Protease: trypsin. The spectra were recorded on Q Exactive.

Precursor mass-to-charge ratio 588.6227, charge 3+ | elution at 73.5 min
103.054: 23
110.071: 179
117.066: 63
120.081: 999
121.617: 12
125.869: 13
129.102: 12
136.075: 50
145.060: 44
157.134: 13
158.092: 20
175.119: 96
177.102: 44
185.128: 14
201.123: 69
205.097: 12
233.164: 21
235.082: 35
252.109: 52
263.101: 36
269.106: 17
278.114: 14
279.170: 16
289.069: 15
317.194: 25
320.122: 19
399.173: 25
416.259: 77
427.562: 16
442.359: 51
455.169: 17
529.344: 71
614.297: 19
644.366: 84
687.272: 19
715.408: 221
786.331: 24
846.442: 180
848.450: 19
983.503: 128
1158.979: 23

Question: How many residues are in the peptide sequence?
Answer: A total of 16 residues.

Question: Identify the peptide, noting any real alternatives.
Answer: SGFDLFNHMADIVAAR
Assignment confidence: 0.99

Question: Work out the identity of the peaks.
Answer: y1 +R 175.119; y3 +AA 317.194; y4 +V 416.259; y5 +I 529.344; y6 +D 644.366; y7 +A 715.408; y8 +M 846.442; y9 +H 983.503; b2 +SG 145.060; y1-NH3 158.092; y11-NH3²⁺ 614.297; a2 117.066; int GF-CO 177.102; int GF 205.097; int NH 252.109; int FD 263.101; int HM 269.106; int GFD 320.122; int HMAD 455.169; imm H 110.071; imm F 120.081

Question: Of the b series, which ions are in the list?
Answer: b2.

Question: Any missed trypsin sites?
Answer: No.

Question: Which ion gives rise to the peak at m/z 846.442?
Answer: m/z 846.442 is due to y8, that is, the last 8 residues (MADIVAAR), charge 1+.

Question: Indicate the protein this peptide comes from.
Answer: 2-hydroxyacyl-CoA dehydratase subunit D (fldB, A0A0B7GS50, Treponema phagedenis), residues 223 to 238; the same sequence is also encoded elsewhere (other genes: 1).